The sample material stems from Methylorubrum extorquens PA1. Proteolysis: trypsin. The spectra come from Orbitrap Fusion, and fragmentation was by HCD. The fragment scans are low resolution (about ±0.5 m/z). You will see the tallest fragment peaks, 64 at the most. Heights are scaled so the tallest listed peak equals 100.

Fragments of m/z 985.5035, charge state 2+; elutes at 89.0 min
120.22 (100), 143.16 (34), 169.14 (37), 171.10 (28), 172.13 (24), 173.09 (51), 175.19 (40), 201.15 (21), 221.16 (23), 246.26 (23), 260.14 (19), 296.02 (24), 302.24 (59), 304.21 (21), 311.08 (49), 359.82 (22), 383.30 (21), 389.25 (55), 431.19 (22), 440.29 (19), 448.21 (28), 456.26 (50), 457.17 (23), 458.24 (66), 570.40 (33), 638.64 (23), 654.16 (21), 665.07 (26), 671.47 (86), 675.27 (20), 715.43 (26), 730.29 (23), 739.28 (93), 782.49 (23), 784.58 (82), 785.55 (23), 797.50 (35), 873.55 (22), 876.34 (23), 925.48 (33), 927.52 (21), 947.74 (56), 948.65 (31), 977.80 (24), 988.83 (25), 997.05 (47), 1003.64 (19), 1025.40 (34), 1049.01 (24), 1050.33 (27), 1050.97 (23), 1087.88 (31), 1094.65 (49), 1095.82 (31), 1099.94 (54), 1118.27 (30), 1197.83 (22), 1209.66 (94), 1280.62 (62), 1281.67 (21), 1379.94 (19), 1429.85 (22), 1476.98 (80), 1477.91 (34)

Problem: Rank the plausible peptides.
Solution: ATFSSPVADFYLTNPIAR
Probability correct: 99%

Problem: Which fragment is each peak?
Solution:
120.22: imm F
173.09: b(2)
175.19: y(1)
246.26: y(2)
302.24: b(3)-H2O
389.25: b(4)-H2O
456.26: y(4)
570.40: y(5)
671.47: y(6)
739.28: y(13)(2+)
782.49: y(14)(2+)
784.58: y(7)
785.55: y(7) iso1
876.34: b(9)
947.74: y(8)
948.65: y(8) iso1
1094.65: y(9)
1095.82: y(9) iso1
1209.66: y(10)
1280.62: y(11)
1379.94: y(12)
1476.98: y(13)
1477.91: y(13) iso1

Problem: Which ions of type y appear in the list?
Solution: y1, y2, y4, y5, y6, y7, y8, y9, y10, y11, y12, y13 and y14.

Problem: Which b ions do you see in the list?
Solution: b2 and b9.

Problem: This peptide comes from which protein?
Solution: NADH-quinone oxidoreductase (KEC54_06145, A0AAX3WHX7), residues 650 to 667.